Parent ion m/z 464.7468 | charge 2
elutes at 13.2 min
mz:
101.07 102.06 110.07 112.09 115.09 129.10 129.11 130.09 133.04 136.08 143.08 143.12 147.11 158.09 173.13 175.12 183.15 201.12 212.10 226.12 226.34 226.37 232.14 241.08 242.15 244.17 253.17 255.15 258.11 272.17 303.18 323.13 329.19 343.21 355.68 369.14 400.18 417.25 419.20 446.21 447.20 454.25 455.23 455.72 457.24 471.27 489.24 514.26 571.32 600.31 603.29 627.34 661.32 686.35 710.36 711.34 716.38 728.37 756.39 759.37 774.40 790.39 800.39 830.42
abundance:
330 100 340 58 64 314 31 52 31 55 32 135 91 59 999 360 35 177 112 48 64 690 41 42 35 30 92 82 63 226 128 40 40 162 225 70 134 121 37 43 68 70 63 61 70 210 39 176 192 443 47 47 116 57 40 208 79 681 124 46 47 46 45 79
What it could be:
- SLQEQAPR	confident, 99%
Modifications: none | Precursor mass error: +1.8 ppm | Intensity explained: 52% | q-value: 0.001 | Protein: NEDD4-binding protein 3 (N4BP3, O15049) | Location: 428-435 | Protein's organism: Homo sapiens | Observed mass: 927.479 Da | Order not fixed by the main ion series: S1-L2
Identified fragments: 101.07 [Q immonium]; 102.06 [E immonium]; 112.09 [R-NH3 immonium]; 129.11 [R immonium]; 158.09 [y1-NH3]; 173.13 [a2]; 175.12 [y1]; 201.12 [b2]; 242.15 [internal LQ]; 255.15 [y2-NH3]; 258.11 [internal QE]; 272.17 [y2]; 329.19 [b3]; 343.21 [y3]; 355.68 [y6-H2O++]; 454.25 [y4-NH3]; 471.27 [y4]; 600.31 [y5]; 710.36 [y6-H2O]; 711.34 [y6-NH3]; 728.37 [y6]

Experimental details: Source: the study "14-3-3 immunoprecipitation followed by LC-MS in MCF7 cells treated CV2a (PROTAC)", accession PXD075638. The sample analysed here came from Homo sapiens. Recorded for this sample: strain: MCF7; material: cells; extract: pan-14-3-3 immunoprecipitation. Protease: trypsin. Spectra were acquired by HCD fragmentation; the instrument was Orbitrap Exploris 480.